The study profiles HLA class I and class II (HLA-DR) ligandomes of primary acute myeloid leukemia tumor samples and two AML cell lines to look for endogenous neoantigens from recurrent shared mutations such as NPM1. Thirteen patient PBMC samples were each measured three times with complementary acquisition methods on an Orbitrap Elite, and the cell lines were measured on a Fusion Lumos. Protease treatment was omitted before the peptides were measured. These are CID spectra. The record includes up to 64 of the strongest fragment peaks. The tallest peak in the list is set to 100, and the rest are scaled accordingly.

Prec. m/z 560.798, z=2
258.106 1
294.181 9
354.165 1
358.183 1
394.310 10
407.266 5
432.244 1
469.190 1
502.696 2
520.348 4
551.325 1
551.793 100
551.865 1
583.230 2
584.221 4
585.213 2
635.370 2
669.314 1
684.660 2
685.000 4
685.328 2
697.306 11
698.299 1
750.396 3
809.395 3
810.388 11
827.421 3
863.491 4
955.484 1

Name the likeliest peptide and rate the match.
1. QELDDILKF, probability 99%

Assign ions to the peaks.
551.793: p-H2O++ | 697.306: b6-NH3 | 810.388: b7-NH3 | 294.181: y2 | 407.266: y3 | 584.221: b5-NH3 | 520.348: y4 | 863.491: y7 | 827.421: b7 | 750.396: y6 | 809.395: b7-H2O | 583.230: b5-H2O | 635.370: y5 | 469.190: b4-NH3 | 354.165: b3-NH3 | 432.244: y7++ | 258.106: b2